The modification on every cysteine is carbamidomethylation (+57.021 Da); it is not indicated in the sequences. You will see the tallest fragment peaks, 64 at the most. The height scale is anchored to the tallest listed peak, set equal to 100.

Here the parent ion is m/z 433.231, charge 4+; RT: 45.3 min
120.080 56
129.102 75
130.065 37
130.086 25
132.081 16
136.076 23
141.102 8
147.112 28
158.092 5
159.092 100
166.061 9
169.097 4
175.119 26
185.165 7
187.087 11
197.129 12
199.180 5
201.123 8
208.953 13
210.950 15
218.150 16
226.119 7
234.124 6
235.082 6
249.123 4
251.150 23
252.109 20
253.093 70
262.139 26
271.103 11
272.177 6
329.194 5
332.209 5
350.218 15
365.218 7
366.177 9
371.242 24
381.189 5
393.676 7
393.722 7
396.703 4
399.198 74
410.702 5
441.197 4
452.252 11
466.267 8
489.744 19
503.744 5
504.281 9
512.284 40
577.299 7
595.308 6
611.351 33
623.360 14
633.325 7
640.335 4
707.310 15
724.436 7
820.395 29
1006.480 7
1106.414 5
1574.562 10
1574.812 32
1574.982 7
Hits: {"HNKPDDLWIVIHDK": "high, 99%"}
PTMs: none | Chemical formula: C79H120N22O22 | Cleavages seen: 9 of 13 | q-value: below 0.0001 | Neutral mass: 1728.895 Da | Order taken from the database: H1-N2, K3-D6
Fragment matches: 129.102 y(1)-H2O, 130.086 y(1)-NH3, 147.112 y(1), 159.092 imm(W), 235.082 b(2)-NH3, 251.150 int IH, 252.109 b(2), 253.093 int HD, 262.139 y(2), 350.218 int VIH, 366.177 int IHD, 381.189 y(3)-H2O, 399.198 y(3), 410.702 b(7)^2, 441.197 int PDDL, 503.744 b(8)^2, 512.284 y(4), 611.351 y(5), 707.310 b(6), 724.436 y(6), 820.395 b(7), 1006.480 b(8)
Likely interfering peptide: KLFDEAETFAK (3+, m/z 433.56): 218.150 y(2), 365.218 y(3), 466.267 y(4), 504.281 b(4), 595.308 y(5), 633.325 b(5)

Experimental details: Taxon: Schistosoma mansoni. Experimental condition: material: esophageal fragment; time: adult, 45 days after mouse infection. Digest: trypsin.